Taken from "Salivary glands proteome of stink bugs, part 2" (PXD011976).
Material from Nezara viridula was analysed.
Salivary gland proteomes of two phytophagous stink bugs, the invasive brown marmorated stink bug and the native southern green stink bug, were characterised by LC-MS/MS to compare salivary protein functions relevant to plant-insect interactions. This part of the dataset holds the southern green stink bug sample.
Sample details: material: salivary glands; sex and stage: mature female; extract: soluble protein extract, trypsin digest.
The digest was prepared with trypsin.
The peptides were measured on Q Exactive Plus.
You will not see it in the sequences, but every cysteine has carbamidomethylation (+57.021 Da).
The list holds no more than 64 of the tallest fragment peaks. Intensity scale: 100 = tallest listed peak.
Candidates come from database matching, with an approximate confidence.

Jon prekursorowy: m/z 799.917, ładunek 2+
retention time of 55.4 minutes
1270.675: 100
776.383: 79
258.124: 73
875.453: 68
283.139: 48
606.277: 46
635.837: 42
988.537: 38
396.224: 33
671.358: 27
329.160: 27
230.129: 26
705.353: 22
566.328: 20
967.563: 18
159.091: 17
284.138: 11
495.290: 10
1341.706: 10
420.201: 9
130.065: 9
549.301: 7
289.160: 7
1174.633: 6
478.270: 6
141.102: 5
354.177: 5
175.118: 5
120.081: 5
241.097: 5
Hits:
- WAAPGQLVAVWMNR: 99%
Elemental formula: C74H111N21O17S | Theoretical neutral mass: 1597.8188 Da | Bond coverage: 10 of 13 | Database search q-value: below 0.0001 | Source protein: Venom dipeptidyl peptidase 4 (NEZAVI_LOCUS2563, A0A9P0E667) | Position in protein: 355-368 | Measured neutral mass: 1597.819 Da | Order not fixed by the main ion series: W1-A2, P4-Q6
Ion assignments:
175.118 y_1+
289.160 y_2+
420.201 y_3+
606.277 y_4+
705.353 y_5+
776.383 y_6+
875.453 y_7+
988.537 y_8+
1270.675 y_11+
635.837 y_11++
1341.706 y_12+
671.358 y_12++
258.124 b_2+
329.160 b_3+
230.129 a_2+
283.139 int PGQ
354.177 int APGQ
396.224 int PGQL
495.290 int PGQLV
566.328 int PGQLVA
159.091 immonium W